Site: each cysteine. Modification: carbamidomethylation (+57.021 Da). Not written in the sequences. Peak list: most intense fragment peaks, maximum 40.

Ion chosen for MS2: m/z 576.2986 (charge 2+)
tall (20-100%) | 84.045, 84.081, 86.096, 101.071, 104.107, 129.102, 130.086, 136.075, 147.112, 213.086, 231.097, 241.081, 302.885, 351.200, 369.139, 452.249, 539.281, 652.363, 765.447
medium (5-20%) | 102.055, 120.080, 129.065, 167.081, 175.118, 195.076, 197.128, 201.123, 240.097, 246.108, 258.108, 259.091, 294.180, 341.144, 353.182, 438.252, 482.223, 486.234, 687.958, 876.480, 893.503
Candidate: EEQLLSTGFK (99%)
Modified residues: none | Chemical formula: C51H82N12O18 | Calculated mass: 1150.5870 Da | Precursor mass error: -3.8 ppm | Matched intensity: 84% | Bond coverage: 8 of 9 | Source protein: Titin (Ttn, A2ASS6) | Precursor neutral mass: 1150.583 Da | Order taken from the database: none
Fragment matches: {"E-H2O immonium": 84.05, "K-NH3 immonium": 84.08, "L/I immonium": 86.10, "Q immonium": 101.07, "a1": 102.06, "F immonium": 120.08, "y1-H2O": 129.10, "y1-NH3": 130.09, "y1": 147.11, "int LS": 201.12, "a2": 231.10, "int EQ-H2O": 240.10, "b2-H2O": 241.08, "int STG": 246.11, "int EQ": 258.11, "b2": 259.09, "y2": 294.18, "y3": 351.20, "b3-H2O": 369.14, "y8-H2O++": 438.25, "y4": 452.25, "b4-H2O": 482.22, "y5": 539.28, "y6": 652.36, "y7": 765.45, "y8-NH3": 876.48, "y8": 893.50}

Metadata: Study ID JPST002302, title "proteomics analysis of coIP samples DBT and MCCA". Species of origin: Mus musculus. Recorded for this sample: treatment: anti-DBT antibody pull-down. Protease for the digest: trypsin. Measured on Q Exactive (HCD).